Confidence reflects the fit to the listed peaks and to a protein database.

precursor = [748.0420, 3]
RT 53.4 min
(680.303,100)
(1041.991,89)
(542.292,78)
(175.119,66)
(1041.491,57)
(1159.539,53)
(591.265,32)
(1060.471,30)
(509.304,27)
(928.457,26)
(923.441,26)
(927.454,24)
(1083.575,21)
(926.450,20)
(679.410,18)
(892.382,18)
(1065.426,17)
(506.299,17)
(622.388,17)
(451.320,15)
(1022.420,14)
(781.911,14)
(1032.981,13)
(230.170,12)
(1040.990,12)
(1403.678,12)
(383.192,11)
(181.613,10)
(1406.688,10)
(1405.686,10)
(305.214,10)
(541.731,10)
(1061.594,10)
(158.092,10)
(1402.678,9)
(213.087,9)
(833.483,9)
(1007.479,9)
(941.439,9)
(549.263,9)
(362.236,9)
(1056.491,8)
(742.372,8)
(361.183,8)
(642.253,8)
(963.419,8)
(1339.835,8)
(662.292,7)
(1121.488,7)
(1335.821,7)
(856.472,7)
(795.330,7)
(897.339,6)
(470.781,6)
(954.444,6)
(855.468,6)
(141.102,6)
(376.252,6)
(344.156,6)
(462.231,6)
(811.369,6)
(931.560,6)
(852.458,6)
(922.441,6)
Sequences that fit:
- [+304.2071]-GFIGPGIDVPAPDMSTGER with a sodium ion in place of a proton (+21.982 Da) (unlocalised)	0.90
Protein: Glutamate dehydrogenase 1, mitochondrial (GLUD1, P00367) | Position in protein: 213-231
Assigned peaks:
680.303 y6
175.119 y1
1159.539 y11
1060.471 y10
509.304 b2
1083.575 b8
679.410 b4
892.382 y8
622.388 b3
305.214 intact tag
158.092 y1-NH3
833.483 b6
549.263 y5
362.236 b1
742.372 parent-NH3+++
361.183 y3
963.419 y9
662.292 y6-H2O
795.330 y7
344.156 y3-NH3
462.231 y4

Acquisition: Taxon: Homo sapiens. The sample: material: Merkel cell carcinoma cells. Peptides were produced with trypsin as the protease. These are HCD spectra acquired on Orbitrap Eclipse.